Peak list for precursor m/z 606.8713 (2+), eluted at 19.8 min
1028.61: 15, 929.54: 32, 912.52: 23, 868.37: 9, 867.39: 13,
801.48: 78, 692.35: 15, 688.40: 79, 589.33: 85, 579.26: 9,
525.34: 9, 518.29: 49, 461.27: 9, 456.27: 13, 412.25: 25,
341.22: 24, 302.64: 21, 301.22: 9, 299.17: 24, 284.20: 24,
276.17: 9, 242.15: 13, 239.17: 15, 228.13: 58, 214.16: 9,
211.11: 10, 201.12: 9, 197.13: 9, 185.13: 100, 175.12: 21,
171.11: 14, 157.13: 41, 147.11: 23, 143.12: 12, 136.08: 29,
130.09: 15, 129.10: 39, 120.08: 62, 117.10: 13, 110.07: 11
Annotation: y1 (147.11); y5 (461.27); y6 (518.29); y7 (589.33); y8 (688.40); y9 (801.48); y10 (929.54); y11 (1028.61); b2 (185.13); b3 (284.20); b4 (412.25); b5 (525.34); y1-H2O (129.10); y1-NH3 (130.09); y10-NH3 (912.52); y10-H2O++ (456.27); a2 (157.13); int(AV-CO) (143.12); int(AV) (171.11); int(QL-CO) (214.16); int(VQ) (228.13); int(QL) (242.15); int(AVQ) (299.17); int(VQL) (341.22)
Match: LAVQLVAGGSGIK (confident, 99%)
Modifications: none
Formula: C54H97N15O16
Precursor mass error: +3.5 ppm
Explained intensity: 76%
Bond coverage: 8 of 12
Protein match: D-3-phosphoglycerate dehydrogenase (LOC100823115, I1GVP5)
Location: 413-425
Species: Brachypodium distachyon
Neutral mass: 1211.728 Da
Stretches of unproven order: L1-A2, G9-I12

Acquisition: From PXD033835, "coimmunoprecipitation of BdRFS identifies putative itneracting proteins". The sample originates from Brachypodium distachyon. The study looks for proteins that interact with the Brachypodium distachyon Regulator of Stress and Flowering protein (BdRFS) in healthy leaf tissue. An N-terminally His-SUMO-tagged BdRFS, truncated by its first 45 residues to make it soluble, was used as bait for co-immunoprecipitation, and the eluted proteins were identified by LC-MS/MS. Experimental condition: material: leaf; health: healthy; extract: co-immunoprecipitation eluate, in-gel trypsin digest. Proteolysis: trypsin. Fragmentation by HCD; spectra measured on Q Exactive HF.